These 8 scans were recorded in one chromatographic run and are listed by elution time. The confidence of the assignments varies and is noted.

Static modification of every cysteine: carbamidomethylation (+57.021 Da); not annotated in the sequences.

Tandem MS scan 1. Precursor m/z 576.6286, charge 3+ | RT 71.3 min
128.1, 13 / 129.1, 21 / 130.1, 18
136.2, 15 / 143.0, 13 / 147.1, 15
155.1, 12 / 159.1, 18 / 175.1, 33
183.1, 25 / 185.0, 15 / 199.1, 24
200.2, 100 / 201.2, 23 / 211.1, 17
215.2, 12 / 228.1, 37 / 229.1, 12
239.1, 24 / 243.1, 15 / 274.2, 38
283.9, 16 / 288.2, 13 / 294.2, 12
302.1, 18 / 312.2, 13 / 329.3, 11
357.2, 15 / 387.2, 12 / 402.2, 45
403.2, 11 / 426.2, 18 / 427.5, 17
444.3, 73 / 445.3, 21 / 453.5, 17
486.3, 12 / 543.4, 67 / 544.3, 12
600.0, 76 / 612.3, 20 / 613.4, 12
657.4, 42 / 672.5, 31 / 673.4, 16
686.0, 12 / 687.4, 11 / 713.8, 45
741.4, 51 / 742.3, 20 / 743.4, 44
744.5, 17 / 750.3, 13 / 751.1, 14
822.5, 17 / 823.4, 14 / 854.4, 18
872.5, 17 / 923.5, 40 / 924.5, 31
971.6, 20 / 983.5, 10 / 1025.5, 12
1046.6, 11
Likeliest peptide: DWLDARPAEVGLTER 0.99
Precursor error: +0.1 ppm | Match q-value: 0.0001
Fragment annotation:
128.1, 13 ? / 129.1, 21 ? / 130.1, 18 ?
136.2, 15 ? / 143.0, 13 ? / 147.1, 15 ?
155.1, 12 ? / 159.1, 18 Imm-W / 175.1, 33 y1
183.1, 25 ? / 185.0, 15 ? / 199.1, 24 ?
200.2, 100 ? / 201.2, 23 ? / 211.1, 17 ?
215.2, 12 ? / 228.1, 37 ? / 229.1, 12 ?
239.1, 24 ? / 243.1, 15 ? / 274.2, 38 a2
283.9, 16 ? / 288.2, 13 y5^2 / 294.2, 12 ?
302.1, 18 b2 / 312.2, 13 ? / 329.3, 11 ?
357.2, 15 ? / 387.2, 12 a3 or y3-H2O / 402.2, 45 y7^2
403.2, 11 ? / 426.2, 18 ? / 427.5, 17 ?
444.3, 73 ? / 445.3, 21 ? / 453.5, 17 ?
486.3, 12 y9^2 / 543.4, 67 ? / 544.3, 12 ?
600.0, 76 y11^2 / 612.3, 20 ? / 613.4, 12 ?
657.4, 42 y12^2 / 672.5, 31 ? / 673.4, 16 ?
686.0, 12 ? / 687.4, 11 ? / 713.8, 45 y13^2
741.4, 51 ? / 742.3, 20 ? / 743.4, 44 ?
744.5, 17 ? / 750.3, 13 ? / 751.1, 14 ?
822.5, 17 ? / 823.4, 14 ? / 854.4, 18 b7
872.5, 17 ? / 923.5, 40 ? / 924.5, 31 ?
971.6, 20 y9 / 983.5, 10 ? / 1025.5, 12 ?
1046.6, 11 ?

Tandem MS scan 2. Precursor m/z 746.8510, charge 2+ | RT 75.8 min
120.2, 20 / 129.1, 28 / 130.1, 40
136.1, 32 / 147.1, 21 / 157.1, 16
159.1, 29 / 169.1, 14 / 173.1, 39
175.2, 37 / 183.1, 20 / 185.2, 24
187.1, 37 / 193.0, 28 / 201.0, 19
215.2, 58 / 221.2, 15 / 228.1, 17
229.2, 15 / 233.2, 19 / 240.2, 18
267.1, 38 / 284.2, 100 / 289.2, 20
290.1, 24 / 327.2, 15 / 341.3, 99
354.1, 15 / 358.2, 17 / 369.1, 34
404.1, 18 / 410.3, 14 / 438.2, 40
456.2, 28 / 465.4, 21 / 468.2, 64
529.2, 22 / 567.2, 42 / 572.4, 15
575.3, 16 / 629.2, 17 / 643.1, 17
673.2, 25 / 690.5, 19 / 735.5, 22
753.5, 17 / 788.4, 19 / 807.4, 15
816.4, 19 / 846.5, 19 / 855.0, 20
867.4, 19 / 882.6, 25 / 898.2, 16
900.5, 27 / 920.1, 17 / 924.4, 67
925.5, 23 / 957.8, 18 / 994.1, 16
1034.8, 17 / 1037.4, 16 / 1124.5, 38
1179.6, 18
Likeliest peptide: LSGWMHAHPGM[Oxidation]PR 0.60 / LSGWM[Oxidation]HAHPGMPR 0.30
Fragment annotation (top candidate):
120.2, 20 ? / 129.1, 28 ? / 130.1, 40 ?
136.1, 32 ? / 147.1, 21 ? / 157.1, 16 y1-H2O
159.1, 29 Imm-W / 169.1, 14 ? / 173.1, 39 a2
175.2, 37 y1 / 183.1, 20 b2-H2O / 185.2, 24 ?
187.1, 37 ? / 193.0, 28 ? / 201.0, 19 b2
215.2, 58 ? / 221.2, 15 ? / 228.1, 17 ?
229.2, 15 ? / 233.2, 19 ? / 240.2, 18 b3-H2O
267.1, 38 ? / 284.2, 100 ? / 289.2, 20 ?
290.1, 24 ? / 327.2, 15 ? / 341.3, 99 ?
354.1, 15 ? / 358.2, 17 ? / 369.1, 34 ?
404.1, 18 ? / 410.3, 14 ? / 438.2, 40 ?
456.2, 28 ? / 465.4, 21 ? / 468.2, 64 ?
529.2, 22 ? / 567.2, 42 ? / 572.4, 15 ?
575.3, 16 b5 / 629.2, 17 ? / 643.1, 17 ?
673.2, 25 ? / 690.5, 19 y12^2 / 735.5, 22 ?
753.5, 17 ? / 788.4, 19 ? / 807.4, 15 ?
816.4, 19 ? / 846.5, 19 ? / 855.0, 20 ?
867.4, 19 ? / 882.6, 25 ? / 898.2, 16 ?
900.5, 27 ? / 920.1, 17 ? / 924.4, 67 ?
925.5, 23 ? / 957.8, 18 ? / 994.1, 16 ?
1034.8, 17 ? / 1037.4, 16 ? / 1124.5, 38 ?
1179.6, 18 ?

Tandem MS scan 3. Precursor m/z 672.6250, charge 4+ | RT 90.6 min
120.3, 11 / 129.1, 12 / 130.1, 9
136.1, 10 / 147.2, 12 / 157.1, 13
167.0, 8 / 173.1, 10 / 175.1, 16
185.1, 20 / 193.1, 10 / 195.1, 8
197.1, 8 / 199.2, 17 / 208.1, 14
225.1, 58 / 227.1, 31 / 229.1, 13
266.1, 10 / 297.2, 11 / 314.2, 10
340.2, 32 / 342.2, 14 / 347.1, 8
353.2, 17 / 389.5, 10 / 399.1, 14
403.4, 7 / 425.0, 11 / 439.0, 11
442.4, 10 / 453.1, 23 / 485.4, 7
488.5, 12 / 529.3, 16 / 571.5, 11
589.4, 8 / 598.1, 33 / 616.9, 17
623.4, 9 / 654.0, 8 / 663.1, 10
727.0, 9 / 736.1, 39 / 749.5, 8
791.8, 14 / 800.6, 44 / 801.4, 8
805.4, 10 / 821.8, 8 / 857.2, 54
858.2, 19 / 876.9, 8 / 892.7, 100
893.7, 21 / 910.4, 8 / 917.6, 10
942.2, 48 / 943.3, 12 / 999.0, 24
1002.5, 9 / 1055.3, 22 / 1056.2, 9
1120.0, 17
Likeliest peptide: SHKPELLVALEEFHALAGFRPVAR 0.99
Precursor error: +0.1 ppm | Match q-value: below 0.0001 | Protein's organism: Mycolicibacterium smegmatis
Fragment annotation:
120.3, 11 Imm-F / 129.1, 12 ? / 130.1, 9 ?
136.1, 10 ? / 147.2, 12 ? / 157.1, 13 y1-H2O
167.0, 8 ? / 173.1, 10 y3^2 / 175.1, 16 y1
185.1, 20 ? / 193.1, 10 ? / 195.1, 8 ?
197.1, 8 a2 / 199.2, 17 ? / 208.1, 14 ?
225.1, 58 b2 / 227.1, 31 ? / 229.1, 13 y2-NH3
266.1, 10 ? / 297.2, 11 ? / 314.2, 10 ?
340.2, 32 ? / 342.2, 14 ? / 347.1, 8 b6^2
353.2, 17 b3 / 389.5, 10 ? / 399.1, 14 ?
403.4, 7 b7^2 / 425.0, 11 ? / 439.0, 11 ?
442.4, 10 y4 / 453.1, 23 b8^2 / 485.4, 7 ?
488.5, 12 b9^2 / 529.3, 16 y10^2 / 571.5, 11 ?
589.4, 8 ? / 598.1, 33 y11^2 or y5 / 616.9, 17 ?
623.4, 9 ? / 654.0, 8 ? / 663.1, 10 ?
727.0, 9 ? / 736.1, 39 y13^2 / 749.5, 8 b20^3
791.8, 14 ? / 800.6, 44 y14^2 / 801.4, 8 ?
805.4, 10 b7 / 821.8, 8 ? / 857.2, 54 y15^2
858.2, 19 ? / 876.9, 8 ? / 892.7, 100 y16^2
893.7, 21 ? / 910.4, 8 ? / 917.6, 10 ?
942.2, 48 y17^2 / 943.3, 12 ? / 999.0, 24 y18^2
1002.5, 9 ? / 1055.3, 22 y19^2 / 1056.2, 9 ?
1120.0, 17 y20^2

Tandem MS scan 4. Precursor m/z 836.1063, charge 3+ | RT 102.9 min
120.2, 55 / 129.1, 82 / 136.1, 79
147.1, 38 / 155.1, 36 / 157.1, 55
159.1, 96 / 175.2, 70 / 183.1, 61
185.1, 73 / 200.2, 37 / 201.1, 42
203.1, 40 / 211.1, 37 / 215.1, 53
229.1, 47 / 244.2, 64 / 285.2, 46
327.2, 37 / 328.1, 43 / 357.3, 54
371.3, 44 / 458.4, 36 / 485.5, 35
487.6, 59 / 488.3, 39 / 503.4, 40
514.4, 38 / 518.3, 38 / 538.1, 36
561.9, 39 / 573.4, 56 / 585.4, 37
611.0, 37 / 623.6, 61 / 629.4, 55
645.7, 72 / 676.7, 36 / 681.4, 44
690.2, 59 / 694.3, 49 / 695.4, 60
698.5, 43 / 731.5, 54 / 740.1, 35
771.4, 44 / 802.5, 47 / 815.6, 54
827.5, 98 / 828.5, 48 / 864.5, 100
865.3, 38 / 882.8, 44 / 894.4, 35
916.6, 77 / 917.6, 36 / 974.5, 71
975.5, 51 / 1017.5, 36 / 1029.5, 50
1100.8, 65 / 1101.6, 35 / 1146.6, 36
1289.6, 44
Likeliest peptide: IRPSMLEFMDSVAINAVEDKLK 0.99
Precursor error: -0.0 ppm | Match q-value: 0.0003 | Protein's organism: Mycolicibacterium smegmatis
Fragment annotation:
120.2, 55 Imm-F / 129.1, 82 y1-H2O / 136.1, 79 ?
147.1, 38 y1 / 155.1, 36 ? / 157.1, 55 ?
159.1, 96 ? / 175.2, 70 ? / 183.1, 61 ?
185.1, 73 ? / 200.2, 37 ? / 201.1, 42 ?
203.1, 40 ? / 211.1, 37 ? / 215.1, 53 ?
229.1, 47 ? / 244.2, 64 ? / 285.2, 46 ?
327.2, 37 ? / 328.1, 43 ? / 357.3, 54 ?
371.3, 44 ? / 458.4, 36 ? / 485.5, 35 ?
487.6, 59 ? / 488.3, 39 ? / 503.4, 40 y4
514.4, 38 ? / 518.3, 38 ? / 538.1, 36 ?
561.9, 39 ? / 573.4, 56 ? / 585.4, 37 b5
611.0, 37 b10^2 / 623.6, 61 ? / 629.4, 55 ?
645.7, 72 ? / 676.7, 36 ? / 681.4, 44 ?
690.2, 59 ? / 694.3, 49 ? / 695.4, 60 ?
698.5, 43 b6 / 731.5, 54 y6 / 740.1, 35 ?
771.4, 44 ? / 802.5, 47 y7 / 815.6, 54 ?
827.5, 98 b7 / 828.5, 48 b7 isotope / 864.5, 100 ?
865.3, 38 ? / 882.8, 44 ? / 894.4, 35 ?
916.6, 77 y8 / 917.6, 36 y8 isotope / 974.5, 71 b8
975.5, 51 b8 isotope / 1017.5, 36 ? / 1029.5, 50 y9
1100.8, 65 y10 / 1101.6, 35 y10 isotope / 1146.6, 36 ?
1289.6, 44 ?

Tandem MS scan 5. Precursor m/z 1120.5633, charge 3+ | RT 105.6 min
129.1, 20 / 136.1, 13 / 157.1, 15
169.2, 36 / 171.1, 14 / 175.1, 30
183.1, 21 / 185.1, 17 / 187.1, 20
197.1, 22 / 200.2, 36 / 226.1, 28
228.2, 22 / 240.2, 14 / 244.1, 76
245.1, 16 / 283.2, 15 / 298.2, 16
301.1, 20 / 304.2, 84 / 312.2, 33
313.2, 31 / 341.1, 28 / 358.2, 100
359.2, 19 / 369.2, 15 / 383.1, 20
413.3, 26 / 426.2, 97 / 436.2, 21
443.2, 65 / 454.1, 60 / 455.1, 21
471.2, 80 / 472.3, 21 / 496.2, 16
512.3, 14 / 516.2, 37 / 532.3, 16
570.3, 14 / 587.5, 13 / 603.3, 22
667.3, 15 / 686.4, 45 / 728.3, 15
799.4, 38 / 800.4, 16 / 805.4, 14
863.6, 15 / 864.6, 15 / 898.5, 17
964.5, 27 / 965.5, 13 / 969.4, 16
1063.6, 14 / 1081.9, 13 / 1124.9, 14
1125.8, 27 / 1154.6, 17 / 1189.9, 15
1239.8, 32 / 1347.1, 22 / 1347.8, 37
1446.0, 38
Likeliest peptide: GGENIPVTDVESAIFDHPDVLNAAVIGLPDER 0.90
Precursor error: -0.0 ppm | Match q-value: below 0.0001
Fragment annotation:
129.1, 20 ? / 136.1, 13 ? / 157.1, 15 y1-H2O
169.2, 36 ? / 171.1, 14 ? / 175.1, 30 y1
183.1, 21 ? / 185.1, 17 ? / 187.1, 20 ?
197.1, 22 ? / 200.2, 36 ? / 226.1, 28 b3-H2O
228.2, 22 ? / 240.2, 14 ? / 244.1, 76 b3
245.1, 16 ? / 283.2, 15 ? / 298.2, 16 ?
301.1, 20 ? / 304.2, 84 y2 / 312.2, 33 ?
313.2, 31 ? / 341.1, 28 b4-NH3 / 358.2, 100 b4
359.2, 19 b4 isotope / 369.2, 15 ? / 383.1, 20 ?
413.3, 26 ? / 426.2, 97 ? / 436.2, 21 ?
443.2, 65 a5 / 454.1, 60 ? / 455.1, 21 ?
471.2, 80 b5 / 472.3, 21 b5 isotope / 496.2, 16 ?
512.3, 14 ? / 516.2, 37 y4 / 532.3, 16 ?
570.3, 14 ? / 587.5, 13 ? / 603.3, 22 ?
667.3, 15 b7 / 686.4, 45 y6 / 728.3, 15 ?
799.4, 38 y7 / 800.4, 16 y7 isotope / 805.4, 14 ?
863.6, 15 ? / 864.6, 15 ? / 898.5, 17 y8
964.5, 27 b10-H2O / 965.5, 13 b10-H2O isotope / 969.4, 16 y9
1063.6, 14 ? / 1081.9, 13 y20^2 / 1124.9, 14 ?
1125.8, 27 ? / 1154.6, 17 y11 / 1189.9, 15 y22^2
1239.8, 32 ? / 1347.1, 22 y25^2 / 1347.8, 37 ?
1446.0, 38 ?

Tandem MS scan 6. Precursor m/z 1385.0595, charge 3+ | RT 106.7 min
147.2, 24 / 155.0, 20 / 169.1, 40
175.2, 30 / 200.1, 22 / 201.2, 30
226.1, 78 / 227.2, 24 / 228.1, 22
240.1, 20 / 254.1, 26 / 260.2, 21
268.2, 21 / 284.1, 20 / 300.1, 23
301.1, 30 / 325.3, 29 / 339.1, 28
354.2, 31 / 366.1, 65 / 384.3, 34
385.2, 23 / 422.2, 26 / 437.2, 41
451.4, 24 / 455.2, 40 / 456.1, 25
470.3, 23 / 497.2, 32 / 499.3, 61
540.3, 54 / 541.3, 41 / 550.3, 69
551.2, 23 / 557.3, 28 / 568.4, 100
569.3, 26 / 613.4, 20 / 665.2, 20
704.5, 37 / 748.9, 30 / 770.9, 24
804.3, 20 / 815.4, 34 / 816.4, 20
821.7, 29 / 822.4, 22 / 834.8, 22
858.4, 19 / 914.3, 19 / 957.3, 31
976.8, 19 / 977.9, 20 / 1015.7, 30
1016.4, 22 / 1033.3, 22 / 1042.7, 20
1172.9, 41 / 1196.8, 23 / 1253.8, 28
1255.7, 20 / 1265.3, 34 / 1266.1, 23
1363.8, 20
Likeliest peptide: APQGTLPGVSSFQIQIADYDILTAGDRPDVLVAMNPAALK 0.90
Precursor error: +0.0 ppm | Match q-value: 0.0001 | Protein's organism: Mycolicibacterium smegmatis
Fragment annotation:
147.2, 24 y1 / 155.0, 20 ? / 169.1, 40 b2
175.2, 30 ? / 200.1, 22 ? / 201.2, 30 ?
226.1, 78 ? / 227.2, 24 ? / 228.1, 22 ?
240.1, 20 ? / 254.1, 26 ? / 260.2, 21 y2
268.2, 21 ? / 284.1, 20 ? / 300.1, 23 ?
301.1, 30 ? / 325.3, 29 ? / 339.1, 28 ?
354.2, 31 b4 / 366.1, 65 ? / 384.3, 34 y4-H2O
385.2, 23 ? / 422.2, 26 ? / 437.2, 41 b5-H2O
451.4, 24 ? / 455.2, 40 b5 / 456.1, 25 ?
470.3, 23 ? / 497.2, 32 ? / 499.3, 61 y5
540.3, 54 ? / 541.3, 41 ? / 550.3, 69 b6-H2O
551.2, 23 ? / 557.3, 28 ? / 568.4, 100 b6
569.3, 26 b6 isotope / 613.4, 20 y6 / 665.2, 20 b7
704.5, 37 ? / 748.9, 30 ? / 770.9, 24 ?
804.3, 20 ? / 815.4, 34 y8 / 816.4, 20 y8 isotope
821.7, 29 ? / 822.4, 22 ? / 834.8, 22 ?
858.4, 19 ? / 914.3, 19 ? / 957.3, 31 ?
976.8, 19 y19^2 / 977.9, 20 ? / 1015.7, 30 ?
1016.4, 22 ? / 1033.3, 22 y20^2 / 1042.7, 20 ?
1172.9, 41 ? / 1196.8, 23 ? / 1253.8, 28 ?
1255.7, 20 ? / 1265.3, 34 y24^2 / 1266.1, 23 ?
1363.8, 20 ?

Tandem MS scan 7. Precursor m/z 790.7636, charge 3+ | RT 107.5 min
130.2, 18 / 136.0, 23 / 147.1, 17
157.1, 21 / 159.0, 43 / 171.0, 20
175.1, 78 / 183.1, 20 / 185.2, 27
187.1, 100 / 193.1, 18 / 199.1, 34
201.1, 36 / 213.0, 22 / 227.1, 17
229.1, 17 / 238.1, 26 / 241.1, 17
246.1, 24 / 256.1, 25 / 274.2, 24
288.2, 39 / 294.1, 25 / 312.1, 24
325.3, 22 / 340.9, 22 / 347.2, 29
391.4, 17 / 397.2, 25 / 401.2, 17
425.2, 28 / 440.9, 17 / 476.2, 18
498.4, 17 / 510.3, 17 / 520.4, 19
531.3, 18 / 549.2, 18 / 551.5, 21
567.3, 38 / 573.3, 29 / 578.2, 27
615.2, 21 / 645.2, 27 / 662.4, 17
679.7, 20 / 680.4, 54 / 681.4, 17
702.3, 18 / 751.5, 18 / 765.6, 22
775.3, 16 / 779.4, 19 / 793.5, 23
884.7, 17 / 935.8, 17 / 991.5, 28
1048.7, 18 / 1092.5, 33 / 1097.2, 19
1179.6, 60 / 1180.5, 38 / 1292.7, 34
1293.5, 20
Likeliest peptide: DAVPSAPTILLLSTSDTDLITAR 0.90
Precursor error: -0.0 ppm | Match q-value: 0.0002 | Protein's organism: Mycolicibacterium smegmatis
Fragment annotation:
130.2, 18 ? / 136.0, 23 ? / 147.1, 17 ?
157.1, 21 y1-H2O / 159.0, 43 a2 / 171.0, 20 ?
175.1, 78 y1 / 183.1, 20 ? / 185.2, 27 ?
187.1, 100 b2 / 193.1, 18 ? / 199.1, 34 ?
201.1, 36 ? / 213.0, 22 ? / 227.1, 17 ?
229.1, 17 y2-NH3 / 238.1, 26 ? / 241.1, 17 ?
246.1, 24 y2 / 256.1, 25 ? / 274.2, 24 ?
288.2, 39 ? / 294.1, 25 ? / 312.1, 24 ?
325.3, 22 ? / 340.9, 22 ? / 347.2, 29 y3
391.4, 17 ? / 397.2, 25 ? / 401.2, 17 ?
425.2, 28 ? / 440.9, 17 ? / 476.2, 18 ?
498.4, 17 ? / 510.3, 17 ? / 520.4, 19 ?
531.3, 18 ? / 549.2, 18 ? / 551.5, 21 ?
567.3, 38 ? / 573.3, 29 y5 / 578.2, 27 ?
615.2, 21 ? / 645.2, 27 ? / 662.4, 17 ?
679.7, 20 ? / 680.4, 54 ? / 681.4, 17 ?
702.3, 18 ? / 751.5, 18 ? / 765.6, 22 ?
775.3, 16 ? / 779.4, 19 ? / 793.5, 23 ?
884.7, 17 ? / 935.8, 17 ? / 991.5, 28 y9
1048.7, 18 ? / 1092.5, 33 y10 / 1097.2, 19 ?
1179.6, 60 y11 / 1180.5, 38 y11 isotope / 1292.7, 34 y12
1293.5, 20 y12 isotope

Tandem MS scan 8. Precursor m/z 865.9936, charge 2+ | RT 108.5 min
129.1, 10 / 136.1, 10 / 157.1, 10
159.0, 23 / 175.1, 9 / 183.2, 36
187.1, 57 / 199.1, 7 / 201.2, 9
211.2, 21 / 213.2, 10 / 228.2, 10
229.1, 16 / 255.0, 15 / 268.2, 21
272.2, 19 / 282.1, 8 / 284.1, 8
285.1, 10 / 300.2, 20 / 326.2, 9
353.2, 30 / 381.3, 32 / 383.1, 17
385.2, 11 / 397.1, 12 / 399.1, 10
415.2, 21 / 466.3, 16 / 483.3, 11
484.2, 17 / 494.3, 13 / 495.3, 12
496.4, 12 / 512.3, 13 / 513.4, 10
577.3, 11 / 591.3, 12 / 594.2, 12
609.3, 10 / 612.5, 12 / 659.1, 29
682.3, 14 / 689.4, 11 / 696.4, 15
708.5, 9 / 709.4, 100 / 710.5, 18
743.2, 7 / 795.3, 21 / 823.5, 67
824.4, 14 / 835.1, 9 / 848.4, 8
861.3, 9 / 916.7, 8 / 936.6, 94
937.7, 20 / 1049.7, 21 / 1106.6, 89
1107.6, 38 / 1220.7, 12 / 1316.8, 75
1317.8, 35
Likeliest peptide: DALDPLGILNPGAVLRP 0.99
Precursor error: -0.0 ppm | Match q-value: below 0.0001 | Protein's organism: Mycolicibacterium smegmatis
Fragment annotation:
129.1, 10 ? / 136.1, 10 ? / 157.1, 10 ?
159.0, 23 a2 / 175.1, 9 ? / 183.2, 36 ?
187.1, 57 b2 / 199.1, 7 ? / 201.2, 9 ?
211.2, 21 ? / 213.2, 10 ? / 228.2, 10 ?
229.1, 16 ? / 255.0, 15 ? / 268.2, 21 ?
272.2, 19 y2 or a3 / 282.1, 8 b3-H2O / 284.1, 8 ?
285.1, 10 ? / 300.2, 20 b3 / 326.2, 9 ?
353.2, 30 ? / 381.3, 32 ? / 383.1, 17 ?
385.2, 11 y3 / 397.1, 12 b4-H2O / 399.1, 10 ?
415.2, 21 b4 / 466.3, 16 y4-H2O / 483.3, 11 ?
484.2, 17 y4 or a5 / 494.3, 13 b5-H2O / 495.3, 12 ?
496.4, 12 ? / 512.3, 13 b5 / 513.4, 10 ?
577.3, 11 ? / 591.3, 12 ? / 594.2, 12 ?
609.3, 10 ? / 612.5, 12 y6 / 659.1, 29 y13^2
682.3, 14 b7 / 689.4, 11 ? / 696.4, 15 ?
708.5, 9 ? / 709.4, 100 y7 / 710.5, 18 y7 isotope
743.2, 7 ? / 795.3, 21 b8 / 823.5, 67 y8
824.4, 14 y8 isotope / 835.1, 9 ? / 848.4, 8 ?
861.3, 9 ? / 916.7, 8 ? / 936.6, 94 y9
937.7, 20 y9 isotope / 1049.7, 21 y10 / 1106.6, 89 y11
1107.6, 38 y11 isotope / 1220.7, 12 ? / 1316.8, 75 y13
1317.8, 35 y13 isotope

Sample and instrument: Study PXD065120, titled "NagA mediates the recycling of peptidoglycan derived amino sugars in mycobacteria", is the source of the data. The analysed material came from Mycolicibacterium smegmatis. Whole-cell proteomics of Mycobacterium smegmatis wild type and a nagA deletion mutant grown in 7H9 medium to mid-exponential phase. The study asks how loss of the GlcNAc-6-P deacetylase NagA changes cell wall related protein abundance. Cells grown in 7H9 to OD600 0.8, lysed by lysozyme, bead-beating and sonication; proteins run briefly on SDS-PAGE, in-gel trypsin digestion; nanoLC on Orbitrap Fusion, HCD, label-free. Recorded for this sample: material: whole cells; medium: Middlebrook 7H9; time: mid-exponential phase (OD600 0.8); genotype: nagA deletion mutant. Proteins were cut into peptides with trypsin. Which instrument? Orbitrap Fusion. MS2 resolution: low (0.5 m/z tolerance).